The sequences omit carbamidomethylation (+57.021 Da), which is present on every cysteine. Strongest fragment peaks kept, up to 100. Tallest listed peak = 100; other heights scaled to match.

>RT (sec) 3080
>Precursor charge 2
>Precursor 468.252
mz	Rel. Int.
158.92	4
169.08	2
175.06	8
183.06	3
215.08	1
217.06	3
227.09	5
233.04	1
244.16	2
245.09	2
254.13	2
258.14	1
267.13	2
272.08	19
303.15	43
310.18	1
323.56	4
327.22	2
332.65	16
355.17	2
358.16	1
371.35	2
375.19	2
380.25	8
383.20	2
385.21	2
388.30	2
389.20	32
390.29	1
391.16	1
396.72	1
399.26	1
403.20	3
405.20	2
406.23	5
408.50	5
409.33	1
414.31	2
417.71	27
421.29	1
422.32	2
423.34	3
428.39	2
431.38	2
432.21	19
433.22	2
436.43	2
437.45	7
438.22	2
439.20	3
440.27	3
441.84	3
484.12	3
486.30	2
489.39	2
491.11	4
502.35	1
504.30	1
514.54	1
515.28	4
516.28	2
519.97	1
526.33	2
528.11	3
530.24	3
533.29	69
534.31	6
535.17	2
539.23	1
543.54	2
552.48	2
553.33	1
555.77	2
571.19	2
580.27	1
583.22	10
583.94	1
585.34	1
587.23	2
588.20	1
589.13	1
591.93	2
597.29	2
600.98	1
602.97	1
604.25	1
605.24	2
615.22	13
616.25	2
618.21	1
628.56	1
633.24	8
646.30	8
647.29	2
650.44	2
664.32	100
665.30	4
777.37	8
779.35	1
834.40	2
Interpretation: TGIMTEKR - 0.99
Modified residues: none
Bond coverage: 7 of 7
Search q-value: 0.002
Peptide ends: one end was not made by the enzyme
Residues whose order the peaks leave open: none
Marked peaks: y5 664.32, y4 533.29, y2 303.15, y6++ 389.20, y7++ 417.71, y3 432.21, b3 272.08, y5++ 332.65, b6-H2O 615.22, y6-H2O++ 380.25, b6 633.24, y1 175.06, y5-H2O 646.30, y6 777.37, y4 isotope 534.31, y5 isotope 665.30, y4-H2O 515.28, b2 158.92, b4 403.20, b3-H2O 254.13, a6 605.24, y7 834.40, y3 isotope 433.22, a4 375.19, b6-H2O isotope 616.25, y4-H2O isotope 516.28

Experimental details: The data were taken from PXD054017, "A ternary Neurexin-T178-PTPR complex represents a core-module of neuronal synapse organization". Species in the dataset: Mus musculus and Rattus norvegicus. The sample: material: brain membrane fraction; treatment: affinity purification with anti-NRX3; method: Orbitrap Elite, CID top10. Digestion was done with trypsin. The experiment used CID for fragmentation. Low-resolution MS/MS; allow 0.5 m/z on fragment masses.